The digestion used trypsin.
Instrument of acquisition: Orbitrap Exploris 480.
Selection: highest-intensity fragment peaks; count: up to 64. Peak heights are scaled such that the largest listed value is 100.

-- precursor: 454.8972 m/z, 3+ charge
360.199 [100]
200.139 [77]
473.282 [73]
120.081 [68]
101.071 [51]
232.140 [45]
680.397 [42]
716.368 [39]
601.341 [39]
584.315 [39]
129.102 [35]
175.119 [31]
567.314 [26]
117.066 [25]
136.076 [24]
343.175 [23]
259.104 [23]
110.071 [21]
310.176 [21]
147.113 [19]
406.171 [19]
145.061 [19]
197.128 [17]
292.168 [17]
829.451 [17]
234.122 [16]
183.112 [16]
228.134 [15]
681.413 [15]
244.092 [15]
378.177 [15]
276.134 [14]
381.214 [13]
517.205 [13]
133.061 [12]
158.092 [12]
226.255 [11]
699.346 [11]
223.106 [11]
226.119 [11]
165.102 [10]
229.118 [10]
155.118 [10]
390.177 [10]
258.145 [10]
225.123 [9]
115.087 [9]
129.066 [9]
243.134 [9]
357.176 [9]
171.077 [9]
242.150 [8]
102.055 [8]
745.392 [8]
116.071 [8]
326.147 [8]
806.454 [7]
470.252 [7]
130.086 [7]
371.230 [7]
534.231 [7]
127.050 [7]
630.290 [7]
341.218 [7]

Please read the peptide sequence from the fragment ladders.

The uncharged mass of the precursor at m/z 454.8972 (3+) is 1361.670 Da.

y series, C-terminal residue first, counted from water plus a proton (19.018):
y1 175.119: +156.101 = R
y2 232.140: +57.021 = G
y3 360.199: +128.059 = Q
y4 473.282: +113.083 = L/I
y5 601.341: +128.059 = Q
y6 716.368: +115.027 = D
y7 829.451: +113.083 = L/I
End of the y ladder to MH+: 533.23 = a stretch of undetermined residues

b series (read from the N-terminus; start 1.007, a proton):
b2 145.061: +144.054 = perhaps G + S (order unknown)
b3 259.104: +114.043 = N
b4 406.171: +147.067 = F
b5 534.231: +128.060 = Q

What the steps support is [144.054]NFQLDQLQGR; they leave the rest open. Any L could be I.

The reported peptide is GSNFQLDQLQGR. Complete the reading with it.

The gap of 144.054 is GS, calculated 144.053.
Its calculated mass is 1361.669 Da, and the precursor gives 1361.670.

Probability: 99%
What each peak is: 360.199 -> y(3), 473.282 -> y(4), 120.081 -> imm(F), 101.071 -> imm(Q), 232.140 -> y(2), 716.368 -> y(6), 601.341 -> y(5), 584.315 -> y(5)-NH3, 175.119 -> y(1), 117.066 -> a(2), 343.175 -> y(3)-NH3, 259.104 -> b(3), 406.171 -> b(4), 145.061 -> b(2), 829.451 -> y(7), 244.092 -> internal DQ, 378.177 -> a(4), 276.134 -> internal FQ, 517.205 -> b(5)-NH3, 158.092 -> y(1)-NH3, 699.346 -> y(6)-NH3, 229.118 -> internal LD, 390.177 -> internal NFQ, 357.176 -> internal QLD, 242.150 -> internal QL, 470.252 -> y(8)-H2O 2+, 534.231 -> b(5), 127.050 -> b(2)-H2O, 630.290 -> b(6)-NH3